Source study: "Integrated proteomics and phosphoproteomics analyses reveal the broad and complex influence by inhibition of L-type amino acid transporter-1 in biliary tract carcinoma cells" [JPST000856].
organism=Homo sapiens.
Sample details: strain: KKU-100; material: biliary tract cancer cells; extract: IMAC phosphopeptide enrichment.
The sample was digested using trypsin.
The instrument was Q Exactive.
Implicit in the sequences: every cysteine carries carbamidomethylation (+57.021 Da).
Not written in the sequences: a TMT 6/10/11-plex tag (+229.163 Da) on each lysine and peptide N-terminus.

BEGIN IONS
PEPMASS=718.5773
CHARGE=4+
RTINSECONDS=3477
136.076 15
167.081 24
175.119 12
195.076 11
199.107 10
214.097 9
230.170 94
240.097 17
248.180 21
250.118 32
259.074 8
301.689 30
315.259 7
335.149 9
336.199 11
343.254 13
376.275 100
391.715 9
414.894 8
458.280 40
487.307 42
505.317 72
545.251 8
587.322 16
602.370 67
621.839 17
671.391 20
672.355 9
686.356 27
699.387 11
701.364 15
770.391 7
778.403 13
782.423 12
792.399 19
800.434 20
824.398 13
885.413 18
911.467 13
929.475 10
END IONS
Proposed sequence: IDENS(ph)DKEM(ox)EVEES(ph)PEK (0.99)
Calculated mass: 2870.2790 Da
Precursor error: +0.4 ppm
Intensity explained: 70%
Cleavages seen: 7 of 16
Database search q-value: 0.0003
Protein: Formin-binding protein 4 (FNBP4, Q8N3X1)
Observed mass: 2870.280 Da
Annotated peaks: 230.170 = whole tag; 301.689 = y3++; 315.259 = a1; 336.199 = y4-H3PO4++; 343.254 = b1; 376.275 = y1; 458.280 = b2; 487.307 = y2-H2O; 505.317 = y2; 587.322 = b3; 602.370 = y3; 621.839 = b7-H3PO4++; 671.391 = y4-H3PO4; 686.356 = b8-H3PO4++; 701.364 = b4; 770.391 = b5-H3PO4; 800.434 = y5-H3PO4; 824.398 = b10-H3PO4++; 885.413 = b6-H3PO4; 929.475 = y6-H3PO4